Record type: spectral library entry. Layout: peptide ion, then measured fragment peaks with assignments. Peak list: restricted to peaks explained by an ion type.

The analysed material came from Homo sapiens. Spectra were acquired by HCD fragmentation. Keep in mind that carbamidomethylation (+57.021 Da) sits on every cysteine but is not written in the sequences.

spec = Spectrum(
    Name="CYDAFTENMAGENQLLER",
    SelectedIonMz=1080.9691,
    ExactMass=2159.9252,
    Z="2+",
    mass=[175.119,249.123,304.161,345.141,417.245,476.181,530.330,658.387,772.432,901.476,941.477,958.493,984.344,1029.531,1115.380,1160.573,1257.589,1274.614,1386.638,1403.653,1487.664,1504.710],
    intensity=[207,40,237,112,253,37,145,103,309,107,50,999,35,725,312,281,101,634,79,243,99,543],
    label=["y1","int FT","y2","int TEN","y3","int TENM","y4","y5","y6","y7","y8-NH3","y8","b8-NH3","y9","b9-NH3","y10","y11-NH3","y11","y12-NH3","y12","y13-NH3","y13"]
)
Probability: 99%